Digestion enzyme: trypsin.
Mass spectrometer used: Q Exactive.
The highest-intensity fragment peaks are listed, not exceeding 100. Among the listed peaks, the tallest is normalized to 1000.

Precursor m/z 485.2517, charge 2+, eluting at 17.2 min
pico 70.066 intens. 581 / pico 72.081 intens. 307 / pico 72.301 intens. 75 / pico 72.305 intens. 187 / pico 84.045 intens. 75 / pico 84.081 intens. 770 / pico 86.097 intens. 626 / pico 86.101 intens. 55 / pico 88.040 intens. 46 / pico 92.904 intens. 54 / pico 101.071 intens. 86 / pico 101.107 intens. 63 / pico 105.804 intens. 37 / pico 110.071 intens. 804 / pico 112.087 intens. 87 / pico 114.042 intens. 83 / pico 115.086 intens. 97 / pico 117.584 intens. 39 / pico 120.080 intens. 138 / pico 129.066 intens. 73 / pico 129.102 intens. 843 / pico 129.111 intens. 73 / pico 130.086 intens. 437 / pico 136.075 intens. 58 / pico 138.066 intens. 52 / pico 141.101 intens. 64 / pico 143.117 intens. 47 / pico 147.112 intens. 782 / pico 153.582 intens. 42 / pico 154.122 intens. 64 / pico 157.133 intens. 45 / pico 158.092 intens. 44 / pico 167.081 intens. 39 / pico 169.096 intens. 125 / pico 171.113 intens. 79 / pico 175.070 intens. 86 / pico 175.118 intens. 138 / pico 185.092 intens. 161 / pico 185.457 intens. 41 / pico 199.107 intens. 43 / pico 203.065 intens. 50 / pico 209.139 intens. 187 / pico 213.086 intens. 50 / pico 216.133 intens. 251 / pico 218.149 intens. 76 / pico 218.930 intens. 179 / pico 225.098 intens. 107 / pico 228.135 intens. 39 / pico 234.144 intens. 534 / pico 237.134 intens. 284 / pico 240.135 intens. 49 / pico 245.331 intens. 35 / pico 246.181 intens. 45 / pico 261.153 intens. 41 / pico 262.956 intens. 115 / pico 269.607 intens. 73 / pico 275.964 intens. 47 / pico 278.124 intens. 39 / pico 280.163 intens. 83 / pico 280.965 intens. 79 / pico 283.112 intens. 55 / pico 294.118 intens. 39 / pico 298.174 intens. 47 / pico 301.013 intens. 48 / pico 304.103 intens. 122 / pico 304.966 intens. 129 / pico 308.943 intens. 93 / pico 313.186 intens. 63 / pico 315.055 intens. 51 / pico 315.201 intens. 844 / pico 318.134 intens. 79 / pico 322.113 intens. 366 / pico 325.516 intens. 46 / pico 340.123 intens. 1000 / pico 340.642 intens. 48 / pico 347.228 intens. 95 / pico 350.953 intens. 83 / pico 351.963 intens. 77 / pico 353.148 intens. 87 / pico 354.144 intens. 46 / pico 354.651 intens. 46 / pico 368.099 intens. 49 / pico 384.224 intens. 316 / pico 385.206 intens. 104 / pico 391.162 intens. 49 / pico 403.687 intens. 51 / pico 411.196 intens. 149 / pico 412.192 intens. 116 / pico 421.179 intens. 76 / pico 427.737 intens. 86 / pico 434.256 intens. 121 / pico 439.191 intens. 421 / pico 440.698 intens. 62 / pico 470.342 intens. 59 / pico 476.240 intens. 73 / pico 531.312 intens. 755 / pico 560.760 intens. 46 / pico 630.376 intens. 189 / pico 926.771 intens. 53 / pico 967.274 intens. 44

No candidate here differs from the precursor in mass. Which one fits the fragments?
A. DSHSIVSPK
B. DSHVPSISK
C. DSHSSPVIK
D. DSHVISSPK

B.

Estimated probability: 0.99
Interpreted peaks:
m/z 147.11: y1
m/z 234.14: y2
m/z 347.23: y3
m/z 434.26: y4
m/z 531.31: y5
m/z 630.38: y6
m/z 384.22: y7²⁺
m/z 427.74: y8²⁺
m/z 203.07: b2
m/z 340.12: b3
m/z 439.19: b4
m/z 129.10: y1-H2O
m/z 130.09: y1-NH3
m/z 216.13: y2-H2O
m/z 322.11: b3-H2O
m/z 421.18: b4-H2O
m/z 88.04: a1
m/z 175.07: a2
m/z 411.20: a4
m/z 476.24: parent-H2O²⁺
m/z 167.08: int(PS-H2O)
m/z 185.09: int(PS)
m/z 209.14: int(HV-CO)
m/z 225.10: int(SH)
m/z 237.13: int(HV)
m/z 280.16: int(PSI-H2O)
m/z 298.17: int(PSI)
m/z 385.21: int(PSIS)
m/z 70.07: imm. P
m/z 72.08: imm. V
m/z 84.08: imm. K-NH3
m/z 86.10: imm. L/I
m/z 101.11: imm. K
m/z 110.07: imm. H